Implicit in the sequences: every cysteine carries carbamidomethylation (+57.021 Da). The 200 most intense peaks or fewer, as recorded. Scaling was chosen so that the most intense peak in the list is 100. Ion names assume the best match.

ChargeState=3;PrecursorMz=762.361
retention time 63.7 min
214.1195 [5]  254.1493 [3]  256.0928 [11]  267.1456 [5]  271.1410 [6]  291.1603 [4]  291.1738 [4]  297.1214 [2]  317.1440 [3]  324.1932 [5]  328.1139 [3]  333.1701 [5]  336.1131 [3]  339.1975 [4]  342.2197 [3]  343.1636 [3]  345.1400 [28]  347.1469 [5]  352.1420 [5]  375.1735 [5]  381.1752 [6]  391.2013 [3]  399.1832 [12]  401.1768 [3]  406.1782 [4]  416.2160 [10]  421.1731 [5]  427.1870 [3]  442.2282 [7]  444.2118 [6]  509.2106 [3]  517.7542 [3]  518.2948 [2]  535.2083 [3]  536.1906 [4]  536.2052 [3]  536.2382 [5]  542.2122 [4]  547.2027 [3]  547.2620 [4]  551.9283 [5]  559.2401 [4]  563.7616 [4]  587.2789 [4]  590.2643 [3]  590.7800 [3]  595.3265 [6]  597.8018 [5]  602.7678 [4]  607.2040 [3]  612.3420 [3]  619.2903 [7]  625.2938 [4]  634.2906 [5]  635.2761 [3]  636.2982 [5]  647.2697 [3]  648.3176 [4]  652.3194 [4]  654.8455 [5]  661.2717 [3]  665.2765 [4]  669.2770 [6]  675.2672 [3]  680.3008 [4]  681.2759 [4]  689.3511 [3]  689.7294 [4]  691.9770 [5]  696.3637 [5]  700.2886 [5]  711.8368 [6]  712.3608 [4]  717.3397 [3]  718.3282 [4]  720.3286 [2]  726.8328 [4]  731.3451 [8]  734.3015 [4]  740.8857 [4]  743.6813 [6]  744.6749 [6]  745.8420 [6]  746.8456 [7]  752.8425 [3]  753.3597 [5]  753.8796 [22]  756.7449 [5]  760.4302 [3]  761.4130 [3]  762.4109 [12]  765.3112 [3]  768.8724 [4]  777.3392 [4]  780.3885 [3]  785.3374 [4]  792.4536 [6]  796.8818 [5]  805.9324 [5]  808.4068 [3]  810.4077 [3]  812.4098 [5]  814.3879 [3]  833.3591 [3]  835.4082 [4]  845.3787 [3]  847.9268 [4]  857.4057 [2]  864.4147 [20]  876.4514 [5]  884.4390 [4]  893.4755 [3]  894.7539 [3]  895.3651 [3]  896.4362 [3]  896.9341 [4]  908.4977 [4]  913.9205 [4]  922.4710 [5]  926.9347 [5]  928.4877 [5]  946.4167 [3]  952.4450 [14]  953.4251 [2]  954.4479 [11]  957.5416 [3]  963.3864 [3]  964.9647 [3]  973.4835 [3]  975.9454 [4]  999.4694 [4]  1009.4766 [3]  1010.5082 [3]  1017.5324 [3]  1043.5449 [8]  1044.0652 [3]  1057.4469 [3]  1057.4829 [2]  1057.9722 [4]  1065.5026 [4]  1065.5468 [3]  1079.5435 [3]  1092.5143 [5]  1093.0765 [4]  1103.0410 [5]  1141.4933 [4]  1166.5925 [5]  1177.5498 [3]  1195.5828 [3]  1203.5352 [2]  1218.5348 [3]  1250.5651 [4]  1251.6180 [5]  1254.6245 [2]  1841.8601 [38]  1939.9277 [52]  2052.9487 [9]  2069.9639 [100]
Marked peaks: 518.2948: y4, 952.4450: y8, 1065.5468: y9 +L, 689.3511: y12++ +ALQ, 753.8796: y13++ +E, 835.4082: y14++ +Y, 1841.8601: y16 +DG, 2069.9639: y18 +EV, 1092.5143: y19++ +N, 345.1400: b3 +TNE, 444.2118: b4 +V, 559.2401: b5 +D, 2052.9487: y18-NH3, 328.1139: b3-NH3, 427.1870: b4-NH3, 542.2122: b5-NH3, 1203.5352: b11-NH3, 317.1440: a3, 416.2160: a4, 343.1636: int. NEV, 421.1731: int. GYEA, 442.2282: int. EALQ
Proposed sequence: TNEVDGYEALQLGFDDKNEK
Confidence in the match: highly likely
PTMs: none | From protein: Large ribosomal subunit protein uL3 (rplC, A5FMY1) | Organism: Flavobacterium johnsoniae | Stretches of unproven order: A9-Q11, G13-D16, K17-K20

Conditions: Sample origin: Flavobacterium johnsoniae. Experimental condition: medium: CYE medium. Proteolytic enzyme: trypsin. What were the spectra measured on? timsTOF Pro.